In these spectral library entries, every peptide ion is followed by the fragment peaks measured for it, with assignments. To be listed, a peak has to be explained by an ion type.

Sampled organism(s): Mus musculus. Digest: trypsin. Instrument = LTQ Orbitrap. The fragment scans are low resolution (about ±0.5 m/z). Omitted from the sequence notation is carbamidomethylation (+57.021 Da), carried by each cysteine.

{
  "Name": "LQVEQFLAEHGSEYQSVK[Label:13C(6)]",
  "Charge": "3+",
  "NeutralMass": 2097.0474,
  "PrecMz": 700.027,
  "peaks": [[242.3, 3.7, "b2"], [341.2, 2.4, "b3"], [677.3, 3.7, "y12++"], [814.8, 3.8, "y14++"], [870.4, 7.9, "y15-H2O++"], [879.1, 33.6, "y15++"], [923.8, 7.8, "b16++"], [928.7, 100.0, "y16++"], [984.2, 4.2, "y17-H2O++"]]
}
Confidence: 0.99

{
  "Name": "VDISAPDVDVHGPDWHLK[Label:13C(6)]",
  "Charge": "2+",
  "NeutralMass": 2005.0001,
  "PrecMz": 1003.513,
  "peaks": [[486.2, 4.7, "b5"], [589.3, 24.0, "y4"], [655.0, 7.2, "y11++"], [698.2, 4.8, "b7"], [760.7, 40.4, "y13++"], [796.3, 9.9, "y14++"], [801.2, 8.9, "y6"], [840.0, 19.7, "y15++"], [858.3, 32.6, "y7"], [859.3, 5.7, "y7 isotope"], [870.8, 13.8, "b16++"], [887.3, 14.2, "y16-H2O++"], [896.5, 100.0, "y16++"], [912.3, 9.8, "b9"], [927.3, 17.3, "b17++"], [977.4, 12.1, "y8-H2O"], [1076.3, 8.0, "y9-H2O"], [1094.5, 37.8, "y9"], [1095.5, 5.0, "y9 isotope"], [1148.4, 19.2, "b11"], [1209.4, 23.0, "y10"], [1308.4, 18.3, "y11"], [1309.5, 6.5, "y11 isotope"], [1417.4, 40.8, "b14"], [1418.4, 8.1, "b14 isotope"], [1502.6, 7.9, "y13-H2O"], [1520.6, 51.1, "y13"], [1521.6, 13.6, "y13 isotope"]]
}
Confidence: 0.99

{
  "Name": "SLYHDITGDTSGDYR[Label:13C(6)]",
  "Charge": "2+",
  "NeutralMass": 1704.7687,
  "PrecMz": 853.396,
  "peaks": [[344.3, 83.3, "y2"], [501.4, 10.5, "b4"], [586.2, 6.9, "y5-NH3"], [603.3, 9.1, "y5"], [671.6, 48.5, "y12++"], [704.2, 55.6, "y6"], [711.2, 10.9, "b6-H2O"], [729.2, 36.9, "b6"], [730.3, 11.9, "b6 isotope"], [753.2, 31.4, "y13++"], [802.3, 10.9, "y7-NH3 or a7"], [809.8, 9.8, "y14++"], [812.4, 20.1, "b7-H2O"], [830.3, 22.4, "b7"], [844.2, 10.0, "precursor-H2O++"], [876.3, 30.9, "y8"], [877.2, 20.6, "y8 isotope"], [887.3, 7.7, "b8"], [977.3, 100.0, "y9"], [978.2, 7.8, "y9 isotope"], [1002.3, 36.9, "b9"], [1003.2, 12.4, "b9 isotope"], [1090.4, 48.9, "y10"], [1091.5, 13.8, "y10 isotope"], [1103.4, 5.2, "b10"], [1205.5, 60.4, "y11"], [1206.4, 15.3, "y11 isotope"], [1342.7, 15.3, "y12"], [1362.5, 95.4, "b13"], [1363.5, 44.7, "b13 isotope"]]
}
Confidence: 0.99